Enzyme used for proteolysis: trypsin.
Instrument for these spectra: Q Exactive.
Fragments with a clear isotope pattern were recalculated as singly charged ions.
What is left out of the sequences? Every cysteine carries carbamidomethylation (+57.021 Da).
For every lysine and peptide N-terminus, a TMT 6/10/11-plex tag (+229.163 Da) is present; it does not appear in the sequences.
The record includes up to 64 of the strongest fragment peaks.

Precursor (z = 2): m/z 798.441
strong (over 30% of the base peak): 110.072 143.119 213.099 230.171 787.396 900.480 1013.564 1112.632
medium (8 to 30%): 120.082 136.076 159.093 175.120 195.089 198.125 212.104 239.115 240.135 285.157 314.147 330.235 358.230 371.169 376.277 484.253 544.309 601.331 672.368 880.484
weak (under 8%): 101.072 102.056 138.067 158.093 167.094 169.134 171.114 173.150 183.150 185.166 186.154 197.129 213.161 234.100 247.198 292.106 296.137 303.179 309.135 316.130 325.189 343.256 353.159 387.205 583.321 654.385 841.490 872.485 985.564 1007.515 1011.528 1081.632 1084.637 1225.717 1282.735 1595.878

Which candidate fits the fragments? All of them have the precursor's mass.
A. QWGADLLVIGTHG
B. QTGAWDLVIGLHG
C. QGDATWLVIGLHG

Answer: A
Matched b and y ion counts: 15 for A, 2 for B and 2 for C.

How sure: 99%
Fragment matches: 213.099 y(2) +HG, 314.147 y(3) +T, 371.169 y(4) +G, 484.253 y(5) +I, 583.321 y(6) +V, 358.230 b(1) +Q, 544.309 b(2) +W, 601.331 b(3) +G, 672.368 b(4) +A, 787.396 b(5) +D, 900.480 b(6) +L, 1013.564 b(7) +L, 1112.632 b(8) +V, 1225.717 b(9) +I, 1282.735 b(10) +G, 195.089 y(2)-H2O, 296.137 y(3)-H2O, 353.159 y(4)-H2O, 330.235 a(1), 872.485 a(6), 985.564 a(7), 1084.637 a(8), 1595.878 p, 143.119 internal-IG-CO, 171.114 internal-IG, 185.166 internal-LV-CO, 213.161 internal-LV, 239.115 internal-TH, 101.072 Q immonium, 110.072 H immonium, 159.093 W immonium, 230.171 cleaved tag